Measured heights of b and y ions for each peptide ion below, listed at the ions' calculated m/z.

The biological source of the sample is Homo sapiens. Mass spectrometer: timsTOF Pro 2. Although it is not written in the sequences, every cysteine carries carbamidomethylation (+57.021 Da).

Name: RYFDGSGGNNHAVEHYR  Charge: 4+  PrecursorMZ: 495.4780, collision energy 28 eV
m/z: 238.1242 Int.: 23 y3²⁺, m/z: 302.6455 Int.: 25 y4²⁺, m/z: 320.1717 Int.: 47 b2, m/z: 338.1823 Int.: 59 y2, m/z: 387.6983 Int.: 50 y6²⁺
m/z: 456.2278 Int.: 40 y7²⁺, m/z: 467.2401 Int.: 57 b3, m/z: 475.2412 Int.: 32 y3, m/z: 513.2492 Int.: 58 y8²⁺, m/z: 570.2707 Int.: 20 y9²⁺
m/z: 582.2671 Int.: 100 b4, m/z: 598.7814 Int.: 15 y10²⁺, m/z: 603.2578 Int.: 29 b11²⁺, m/z: 604.2838 Int.: 40 y4, m/z: 627.2921 Int.: 44 y11²⁺
m/z: 639.2885 Int.: 36 b5, m/z: 670.8082 Int.: 22 y12²⁺, m/z: 699.3189 Int.: 13 y13²⁺, m/z: 703.3522 Int.: 52 y5, m/z: 726.3206 Int.: 38 b6
m/z: 774.3893 Int.: 45 y6, m/z: 783.3420 Int.: 14 b7, m/z: 911.4482 Int.: 29 y7, m/z: 954.4064 Int.: 18 b9, m/z: 1025.4912 Int.: 15 y8
m/z: 1068.4493 Int.: 25 b10

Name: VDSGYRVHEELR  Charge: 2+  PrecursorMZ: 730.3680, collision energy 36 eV
m/z: 288.2030 Int.: 100 y2, m/z: 417.2456 Int.: 27 y3, m/z: 546.2882 Int.: 43 y4, m/z: 678.3206 Int.: 12 b6, m/z: 683.3471 Int.: 49 y5
m/z: 782.4155 Int.: 43 y6, m/z: 1043.4905 Int.: 41 b9, m/z: 1172.5331 Int.: 39 b10

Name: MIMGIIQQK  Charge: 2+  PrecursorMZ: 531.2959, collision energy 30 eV
m/z: 245.1318 Int.: 57 b2, m/z: 403.2299 Int.: 21 y3, m/z: 433.1938 Int.: 18 b4, m/z: 516.3140 Int.: 15 y4, m/z: 546.2778 Int.: 20 b5
m/z: 629.3981 Int.: 45 y5, m/z: 686.4196 Int.: 54 y6, m/z: 817.4600 Int.: 100 y7

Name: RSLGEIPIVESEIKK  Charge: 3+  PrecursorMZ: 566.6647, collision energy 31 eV
m/z: 275.2078 Int.: 17 y2, m/z: 357.2245 Int.: 16 b3, m/z: 377.2163 Int.: 40 b7²⁺, m/z: 388.2918 Int.: 12 y3, m/z: 414.2459 Int.: 22 b4
m/z: 483.2926 Int.: 35 b9²⁺, m/z: 521.8108 Int.: 44 y9²⁺, m/z: 543.2885 Int.: 74 b5, m/z: 604.3665 Int.: 46 y5, m/z: 656.3726 Int.: 100 b6
m/z: 733.4091 Int.: 26 y6, m/z: 832.4775 Int.: 45 y7, m/z: 866.5094 Int.: 27 b8, m/z: 945.5615 Int.: 21 y8, m/z: 965.5778 Int.: 11 b9
m/z: 1042.6143 Int.: 25 y9

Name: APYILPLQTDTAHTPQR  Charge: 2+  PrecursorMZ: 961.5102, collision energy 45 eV
m/z: 400.2303 Int.: 100 y3, m/z: 445.2445 Int.: 35 b4, m/z: 501.2780 Int.: 91 y4, m/z: 558.3286 Int.: 41 b5, m/z: 638.3369 Int.: 60 y5
m/z: 709.3740 Int.: 15 y6, m/z: 896.5240 Int.: 35 b8, m/z: 1026.4963 Int.: 66 y9, m/z: 1364.6917 Int.: 51 y12, m/z: 1522.7900 Int.: 15 b14

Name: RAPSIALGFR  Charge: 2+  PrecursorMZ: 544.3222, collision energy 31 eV
m/z: 322.1874 Int.: 29 y2, m/z: 379.2088 Int.: 54 y3, m/z: 412.2303 Int.: 56 b4, m/z: 492.2929 Int.: 10 y4, m/z: 525.3143 Int.: 38 b5
m/z: 563.3300 Int.: 92 y5, m/z: 596.3515 Int.: 100 b6, m/z: 676.4141 Int.: 78 y6, m/z: 709.4355 Int.: 40 b7, m/z: 763.4461 Int.: 23 y7
m/z: 766.4570 Int.: 52 b8, m/z: 860.4988 Int.: 89 y8, m/z: 913.5254 Int.: 25 b9, m/z: 931.5359 Int.: 28 y9

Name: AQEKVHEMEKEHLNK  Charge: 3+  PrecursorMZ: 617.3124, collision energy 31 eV
m/z: 200.1030 Int.: 34 b2, m/z: 329.1456 Int.: 100 b3, m/z: 347.1876 Int.: 35 b6²⁺, m/z: 374.2398 Int.: 15 y3, m/z: 384.7218 Int.: 73 y6²⁺
m/z: 411.7089 Int.: 35 b7²⁺, m/z: 449.2431 Int.: 86 y7²⁺, m/z: 477.2291 Int.: 41 b8²⁺, m/z: 511.2987 Int.: 16 y4, m/z: 514.7633 Int.: 65 y8²⁺
m/z: 556.3090 Int.: 82 b5, m/z: 579.2846 Int.: 41 y9²⁺, m/z: 605.7979 Int.: 54 b10²⁺, m/z: 640.3413 Int.: 80 y5, m/z: 647.8141 Int.: 82 y10²⁺
m/z: 693.3679 Int.: 14 b6, m/z: 697.3483 Int.: 16 y11²⁺, m/z: 738.8486 Int.: 28 b12²⁺, m/z: 761.3958 Int.: 97 y12²⁺, m/z: 768.4363 Int.: 69 y6
m/z: 795.3907 Int.: 43 b13²⁺, m/z: 822.4105 Int.: 61 b7, m/z: 825.9171 Int.: 36 y13²⁺, m/z: 897.4789 Int.: 78 y7, m/z: 953.4509 Int.: 39 b8
m/z: 1157.5619 Int.: 14 y9, m/z: 1294.6208 Int.: 69 y10, m/z: 1339.6311 Int.: 74 b11

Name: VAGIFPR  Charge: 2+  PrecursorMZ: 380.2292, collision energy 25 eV
m/z: 228.1343 Int.: 31 b3, m/z: 272.1717 Int.: 44 y2, m/z: 419.2401 Int.: 37 y3, m/z: 532.3242 Int.: 52 y4, m/z: 589.3456 Int.: 100 y5
m/z: 660.3828 Int.: 79 y6

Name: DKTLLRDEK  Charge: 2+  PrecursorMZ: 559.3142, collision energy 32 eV
m/z: 244.1292 Int.: 100 b2, m/z: 276.1554 Int.: 47 y2, m/z: 345.1768 Int.: 53 b3, m/z: 547.2834 Int.: 62 y4, m/z: 660.3675 Int.: 61 y5
m/z: 727.4461 Int.: 27 b6, m/z: 773.4516 Int.: 75 y6, m/z: 842.4730 Int.: 12 b7, m/z: 874.4993 Int.: 45 y7

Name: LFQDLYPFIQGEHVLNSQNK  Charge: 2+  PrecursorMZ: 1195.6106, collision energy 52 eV
m/z: 476.2463 Int.: 100 y4, m/z: 504.2453 Int.: 14 b4, m/z: 590.2892 Int.: 47 y5, m/z: 617.3293 Int.: 92 b5, m/z: 703.3734 Int.: 34 y6
m/z: 780.3926 Int.: 32 b6, m/z: 877.4454 Int.: 52 b7, m/z: 1125.5647 Int.: 14 y10, m/z: 1137.5979 Int.: 13 b9, m/z: 1253.6233 Int.: 29 y11
m/z: 1265.6565 Int.: 42 b10, m/z: 1366.7074 Int.: 51 y12, m/z: 1513.7758 Int.: 14 y13, m/z: 1610.8285 Int.: 30 y14, m/z: 1687.8479 Int.: 14 b14

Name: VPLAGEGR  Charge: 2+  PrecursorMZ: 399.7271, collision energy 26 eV
m/z: 232.1404 Int.: 36 y2, m/z: 361.1830 Int.: 5 y3, m/z: 418.2045 Int.: 53 y4, m/z: 489.2416 Int.: 100 y5, m/z: 602.3256 Int.: 29 y6
m/z: 699.3784 Int.: 17 y7

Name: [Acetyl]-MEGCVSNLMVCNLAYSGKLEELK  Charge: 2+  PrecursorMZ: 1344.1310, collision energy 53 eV
m/z: 518.2820 Int.: 26 y4, m/z: 520.1530 Int.: 70 b4, m/z: 619.2214 Int.: 24 b5, m/z: 631.3661 Int.: 59 y5, m/z: 816.4825 Int.: 100 y7
m/z: 933.3805 Int.: 22 b8, m/z: 1066.5779 Int.: 24 y9

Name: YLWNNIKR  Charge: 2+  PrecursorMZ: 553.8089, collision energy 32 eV
m/z: 277.1547 Int.: 5 b2, m/z: 303.2139 Int.: 10 y2, m/z: 416.2980 Int.: 13 y3, m/z: 530.3409 Int.: 22 y4, m/z: 577.2769 Int.: 23 b4
m/z: 644.3839 Int.: 100 y5, m/z: 830.4631 Int.: 58 y6, m/z: 943.5472 Int.: 17 y7

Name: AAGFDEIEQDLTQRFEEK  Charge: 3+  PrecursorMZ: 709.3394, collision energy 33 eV
m/z: 552.2664 Int.: 100 y4, m/z: 583.2960 Int.: 36 y9²⁺, m/z: 647.3253 Int.: 9 y10²⁺, m/z: 708.3675 Int.: 25 y5, m/z: 711.8466 Int.: 31 y11²⁺
m/z: 768.3887 Int.: 60 y12²⁺, m/z: 832.9099 Int.: 71 y13²⁺, m/z: 836.4261 Int.: 40 y6, m/z: 890.4234 Int.: 58 y14²⁺, m/z: 937.4738 Int.: 29 y7
m/z: 963.9576 Int.: 50 y15²⁺, m/z: 992.4683 Int.: 47 y16²⁺, m/z: 1027.9869 Int.: 35 y17²⁺, m/z: 1165.5848 Int.: 22 y9, m/z: 1422.6859 Int.: 10 y11